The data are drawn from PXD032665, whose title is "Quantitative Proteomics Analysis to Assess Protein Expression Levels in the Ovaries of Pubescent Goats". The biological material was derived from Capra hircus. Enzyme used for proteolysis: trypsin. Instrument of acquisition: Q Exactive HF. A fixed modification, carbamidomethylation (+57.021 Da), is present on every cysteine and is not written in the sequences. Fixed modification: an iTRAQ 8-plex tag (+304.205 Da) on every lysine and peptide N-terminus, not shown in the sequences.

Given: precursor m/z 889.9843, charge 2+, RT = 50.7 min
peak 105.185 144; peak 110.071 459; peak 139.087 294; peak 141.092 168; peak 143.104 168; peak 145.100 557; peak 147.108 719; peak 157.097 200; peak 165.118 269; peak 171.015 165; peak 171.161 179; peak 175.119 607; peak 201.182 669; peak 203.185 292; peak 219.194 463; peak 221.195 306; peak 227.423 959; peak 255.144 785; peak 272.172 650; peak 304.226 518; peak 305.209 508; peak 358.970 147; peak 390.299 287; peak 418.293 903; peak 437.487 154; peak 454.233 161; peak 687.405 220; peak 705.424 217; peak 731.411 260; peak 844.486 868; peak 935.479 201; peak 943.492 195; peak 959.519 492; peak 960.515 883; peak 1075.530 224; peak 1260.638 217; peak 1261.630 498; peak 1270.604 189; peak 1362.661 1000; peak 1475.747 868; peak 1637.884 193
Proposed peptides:
- ITWDDLTTSGLPR, probability 0.99
Modified residues: only the fixed ones
Theoretical neutral mass: 1777.9517 Da
Share of listed intensity explained: 33%
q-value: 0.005
Protein: Short chain dehydrogenase/reductase family 39U member 1 (SDR39U1, A0A452EMN0)
Organism: Capra hircus
Assigned peaks: 175.119 (y1+); 255.144 (y2-NH3+); 272.172 (y2+); 390.299 (a1+); 418.293 (b1+); 687.405 (b3-H2O+); 705.424 (b3+); 731.411 (y7+); 844.486 (y8+); 935.479 (b5+); 959.519 (y9+); 1260.638 (y11+)